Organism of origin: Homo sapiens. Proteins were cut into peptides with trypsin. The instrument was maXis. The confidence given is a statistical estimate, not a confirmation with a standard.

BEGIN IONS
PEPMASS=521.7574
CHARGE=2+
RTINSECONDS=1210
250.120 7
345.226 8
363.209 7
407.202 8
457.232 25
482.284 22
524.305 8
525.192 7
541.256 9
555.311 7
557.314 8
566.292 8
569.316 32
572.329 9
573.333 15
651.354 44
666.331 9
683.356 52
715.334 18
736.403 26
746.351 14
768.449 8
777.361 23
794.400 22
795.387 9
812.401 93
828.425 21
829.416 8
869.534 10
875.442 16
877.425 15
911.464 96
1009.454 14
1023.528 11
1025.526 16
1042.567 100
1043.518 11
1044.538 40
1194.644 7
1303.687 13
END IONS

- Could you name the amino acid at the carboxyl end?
  Arginine (R).

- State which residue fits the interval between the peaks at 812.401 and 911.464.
  The spacing comes out at 99.063. That corresponds to valine (V), residue mass 99.068.

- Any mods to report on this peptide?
  The answer is no.

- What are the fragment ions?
  345.226 [y3], 482.284 [y4], 569.316 [y5], 683.356 [y6], 812.401 [y7], 911.464 [y8], 666.331 [y6-17], 794.400 [y7-18], 795.387 [y7-17]

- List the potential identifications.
  MVENSHGLR
Certainty: near certain
Next best: n/a

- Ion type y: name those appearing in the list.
  y3, y4, y5, y6, y7 and y8.

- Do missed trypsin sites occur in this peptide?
  Zero missed sites.

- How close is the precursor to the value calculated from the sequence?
  The m/z should be 521.7586 in theory, so the error is -2.2 ppm.

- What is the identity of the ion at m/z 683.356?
  The peak at m/z 683.356 is y6: the last 6 residues (NSHGLR), charge 1+.